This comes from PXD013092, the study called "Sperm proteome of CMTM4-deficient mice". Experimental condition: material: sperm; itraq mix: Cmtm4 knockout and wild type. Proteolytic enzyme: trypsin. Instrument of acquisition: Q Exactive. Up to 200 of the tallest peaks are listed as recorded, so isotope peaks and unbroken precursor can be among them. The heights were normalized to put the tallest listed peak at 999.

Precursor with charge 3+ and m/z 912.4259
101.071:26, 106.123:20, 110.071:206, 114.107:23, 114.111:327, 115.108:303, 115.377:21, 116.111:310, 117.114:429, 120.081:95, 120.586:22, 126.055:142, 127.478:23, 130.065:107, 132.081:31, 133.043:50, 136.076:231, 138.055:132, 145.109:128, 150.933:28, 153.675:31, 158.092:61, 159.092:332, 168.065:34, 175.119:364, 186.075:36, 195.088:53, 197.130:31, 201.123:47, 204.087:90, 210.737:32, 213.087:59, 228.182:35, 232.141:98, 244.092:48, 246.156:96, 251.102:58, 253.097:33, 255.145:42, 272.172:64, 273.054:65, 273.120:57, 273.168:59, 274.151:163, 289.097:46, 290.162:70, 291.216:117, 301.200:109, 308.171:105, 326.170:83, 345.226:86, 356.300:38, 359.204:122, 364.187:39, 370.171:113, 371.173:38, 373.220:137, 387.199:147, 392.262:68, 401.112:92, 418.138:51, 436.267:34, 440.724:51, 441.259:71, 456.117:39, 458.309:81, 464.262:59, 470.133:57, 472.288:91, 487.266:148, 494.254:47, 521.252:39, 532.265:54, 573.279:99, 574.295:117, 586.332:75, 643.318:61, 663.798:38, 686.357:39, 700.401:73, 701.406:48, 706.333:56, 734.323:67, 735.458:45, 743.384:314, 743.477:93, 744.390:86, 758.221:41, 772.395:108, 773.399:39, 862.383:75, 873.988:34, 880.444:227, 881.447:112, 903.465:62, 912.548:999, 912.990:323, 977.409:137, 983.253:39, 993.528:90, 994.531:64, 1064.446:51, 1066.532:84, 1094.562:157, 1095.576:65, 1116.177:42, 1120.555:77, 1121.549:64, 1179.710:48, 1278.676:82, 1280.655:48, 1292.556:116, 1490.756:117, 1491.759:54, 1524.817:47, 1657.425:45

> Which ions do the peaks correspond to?
ion	m/z
y1+	175.12
y3+	387.20
y4+	573.28
y5+	686.36
y6+	743.38
y7+	880.44
y7++	440.72
y8+	993.53
y10+	1280.66
b1+	274.15
b2+	373.22
b3+	487.27
b4+	574.30
b5+	734.32
b6+	862.38
b7+	977.41
b8+	1064.45
b10+	1292.56
y1-NH3+	158.09
y2-NH3+	273.12
y3-NH3+	370.17
a1+	246.16
a2+	345.23
a5+	706.33
int. HG	195.09
int. SL	201.12
int. PD	213.09
int. QD	244.09
int. C(cam)Q	289.10
int. IHG	308.17
int. HGLW	494.25
Imm-Q	101.07
Imm-H	110.07
Imm-C(cam)	133.04
Imm-Y	136.08
Imm-W	159.09
intact tag	145.11
reporter	114.11
reporter	114.11
reporter	115.11
reporter	116.11
reporter	117.11
y3-NH3+ isotope	371.17
y6+ isotope	744.39
y7+ isotope	881.45
y8+ isotope	994.53

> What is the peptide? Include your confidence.
(itraq4)-EVNSC(cam)QDSLDYWTIHGLWPDR
How sure: 0.99

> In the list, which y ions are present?
y1, y3, y4, y5, y6, y7, y8 and y10.

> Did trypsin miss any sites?
No missed cleavages.

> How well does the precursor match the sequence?
Theoretical m/z 912.4262; mass error -0.3 ppm.

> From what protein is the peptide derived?
Ribonuclease T2-B (Rnaset2b, C0HKG6), residues 55 to 75.